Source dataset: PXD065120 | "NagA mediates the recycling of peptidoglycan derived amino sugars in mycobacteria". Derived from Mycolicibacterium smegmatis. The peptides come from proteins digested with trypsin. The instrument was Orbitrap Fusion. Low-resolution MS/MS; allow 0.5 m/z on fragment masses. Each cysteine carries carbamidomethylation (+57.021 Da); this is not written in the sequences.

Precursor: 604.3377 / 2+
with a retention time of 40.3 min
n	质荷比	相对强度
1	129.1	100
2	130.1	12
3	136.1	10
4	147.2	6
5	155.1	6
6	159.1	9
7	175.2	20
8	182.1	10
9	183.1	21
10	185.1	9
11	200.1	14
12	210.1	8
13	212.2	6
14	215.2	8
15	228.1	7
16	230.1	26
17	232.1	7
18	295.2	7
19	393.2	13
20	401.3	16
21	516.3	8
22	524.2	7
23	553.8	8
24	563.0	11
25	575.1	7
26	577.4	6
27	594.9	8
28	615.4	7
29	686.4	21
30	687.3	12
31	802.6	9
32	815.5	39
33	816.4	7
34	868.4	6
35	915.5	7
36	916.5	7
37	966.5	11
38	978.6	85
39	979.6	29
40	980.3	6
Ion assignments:
ion	m/z
y1	175.2
y3	401.3
y4	516.3
y5	615.4
y6	686.4
y7	815.5
y8	978.6
y9++	553.8
b2	230.1
b3	393.2
b2-H2O	212.2
imm. Y	136.1
y6 isotope	687.3
y7 isotope	816.4
y8 isotope	979.6
First choice: TKYEAVDILR
Estimated probability: 99%
PTMs: none
Elemental formula: C54H90N14O17
Theoretical neutral mass: 1206.6608 Da
Precursor error: +0.0 ppm
Matched intensity: 50%
Cleavages seen: 8 of 9
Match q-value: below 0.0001
Taxon: Mycolicibacterium smegmatis
Order not shown by the fragments: none